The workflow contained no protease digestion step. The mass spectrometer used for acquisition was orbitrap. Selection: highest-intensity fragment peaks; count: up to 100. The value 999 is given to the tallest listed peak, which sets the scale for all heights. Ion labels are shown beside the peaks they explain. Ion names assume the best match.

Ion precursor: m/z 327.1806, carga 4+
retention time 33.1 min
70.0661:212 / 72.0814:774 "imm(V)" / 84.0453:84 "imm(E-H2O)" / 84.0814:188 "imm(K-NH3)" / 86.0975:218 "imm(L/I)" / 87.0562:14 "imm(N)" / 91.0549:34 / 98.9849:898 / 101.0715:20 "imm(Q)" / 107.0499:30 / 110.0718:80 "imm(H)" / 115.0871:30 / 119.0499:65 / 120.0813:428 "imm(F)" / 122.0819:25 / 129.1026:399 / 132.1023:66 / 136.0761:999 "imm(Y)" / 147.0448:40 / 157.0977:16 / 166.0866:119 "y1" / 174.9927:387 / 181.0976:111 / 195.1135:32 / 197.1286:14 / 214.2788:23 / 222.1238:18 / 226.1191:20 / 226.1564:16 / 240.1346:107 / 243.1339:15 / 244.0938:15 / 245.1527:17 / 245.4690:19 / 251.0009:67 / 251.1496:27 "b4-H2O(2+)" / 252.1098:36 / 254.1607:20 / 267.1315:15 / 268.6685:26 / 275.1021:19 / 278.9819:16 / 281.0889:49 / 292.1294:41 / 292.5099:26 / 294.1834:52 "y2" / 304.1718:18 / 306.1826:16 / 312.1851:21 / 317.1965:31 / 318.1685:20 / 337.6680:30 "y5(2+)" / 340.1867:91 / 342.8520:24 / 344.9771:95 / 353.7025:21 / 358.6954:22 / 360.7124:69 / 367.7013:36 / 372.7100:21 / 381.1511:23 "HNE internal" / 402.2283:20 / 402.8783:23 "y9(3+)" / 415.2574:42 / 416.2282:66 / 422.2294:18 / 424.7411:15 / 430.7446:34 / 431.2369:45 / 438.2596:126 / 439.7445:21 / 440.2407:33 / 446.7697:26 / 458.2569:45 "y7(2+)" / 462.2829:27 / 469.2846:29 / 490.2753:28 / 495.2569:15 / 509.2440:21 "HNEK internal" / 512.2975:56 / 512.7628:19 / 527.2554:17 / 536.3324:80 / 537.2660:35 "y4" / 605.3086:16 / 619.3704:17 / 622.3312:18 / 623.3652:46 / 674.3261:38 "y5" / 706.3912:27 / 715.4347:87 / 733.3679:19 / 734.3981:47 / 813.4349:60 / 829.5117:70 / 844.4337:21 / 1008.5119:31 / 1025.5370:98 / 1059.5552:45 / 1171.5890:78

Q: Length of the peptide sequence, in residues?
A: A total of 10 residues.

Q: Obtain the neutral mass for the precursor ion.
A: The expression (m/z − 1.00728) × 4 evaluates to 1304.693 Da.

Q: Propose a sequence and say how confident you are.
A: VYQKIHNEKF (very strong, 98%)

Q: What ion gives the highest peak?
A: m/z 136.0761: imm(Y), the immonium ion of tyrosine.

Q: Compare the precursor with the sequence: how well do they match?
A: Expected m/z 327.1792; deviation +4.3 ppm.

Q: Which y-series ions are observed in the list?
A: y1, y2, y4, y5, y7 and y9.

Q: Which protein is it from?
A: Zinc finger protein 529 (ZNF529, Q6P280), residues 244 to 253.